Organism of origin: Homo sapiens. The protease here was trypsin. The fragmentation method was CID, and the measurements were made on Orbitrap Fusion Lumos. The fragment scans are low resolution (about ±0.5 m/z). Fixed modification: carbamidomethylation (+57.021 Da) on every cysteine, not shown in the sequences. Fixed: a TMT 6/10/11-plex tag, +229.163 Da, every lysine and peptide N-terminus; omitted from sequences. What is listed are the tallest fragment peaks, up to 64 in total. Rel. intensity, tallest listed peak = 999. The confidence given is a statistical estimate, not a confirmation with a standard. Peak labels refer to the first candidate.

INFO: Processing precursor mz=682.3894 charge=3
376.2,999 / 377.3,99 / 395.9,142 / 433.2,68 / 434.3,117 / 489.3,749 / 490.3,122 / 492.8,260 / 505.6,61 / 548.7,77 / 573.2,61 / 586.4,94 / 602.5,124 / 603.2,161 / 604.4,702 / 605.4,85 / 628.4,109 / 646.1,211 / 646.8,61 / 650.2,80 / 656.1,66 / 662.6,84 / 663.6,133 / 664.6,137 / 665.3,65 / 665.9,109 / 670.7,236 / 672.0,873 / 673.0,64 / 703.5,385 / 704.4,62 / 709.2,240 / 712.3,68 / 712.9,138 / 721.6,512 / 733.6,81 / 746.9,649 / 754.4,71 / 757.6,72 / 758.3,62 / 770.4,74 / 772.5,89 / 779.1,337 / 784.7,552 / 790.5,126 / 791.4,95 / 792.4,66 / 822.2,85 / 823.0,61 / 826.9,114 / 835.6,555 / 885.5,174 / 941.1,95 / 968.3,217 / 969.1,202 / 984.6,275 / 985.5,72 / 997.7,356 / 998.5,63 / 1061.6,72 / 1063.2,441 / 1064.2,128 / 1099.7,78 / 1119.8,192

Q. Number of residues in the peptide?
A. It contains 15 residues.

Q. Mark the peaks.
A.
* 376.2 = y1 +K
* 489.3 = y2 +L
* 604.4 = y3 +D
* 703.5 = y4 +V
* 1061.6 = y7 +DNE
* 628.4 = b4
* 772.5 = b6 +GS
* 885.5 = b7 +L
* 984.6 = b8 +V
* 492.8 = b8^2+
* 1099.7 = b9 +D
* 672.0 = b11^2+ +NE
* 721.6 = b12^2+ +V
* 779.1 = b13^2+ +D
* 835.6 = b14^2+ +L
* 586.4 = y3-18
* 754.4 = b6-18
* 434.3 = b7-18^2+
* 377.3 = y1 iso1
* 490.3 = y2 iso1
* 605.4 = y3 iso1
* 704.4 = y4 iso1
* 985.5 = b8 iso1

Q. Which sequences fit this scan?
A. GIDLGSLVDNEVDLK, 99%

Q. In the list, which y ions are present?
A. y1, y2, y3, y4 and y7.

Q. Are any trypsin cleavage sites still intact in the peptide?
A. Count: 0.

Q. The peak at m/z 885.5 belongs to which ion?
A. m/z 885.5 is assigned as b7, that is, the first 7 residues (GIDLGSL), charge 1+.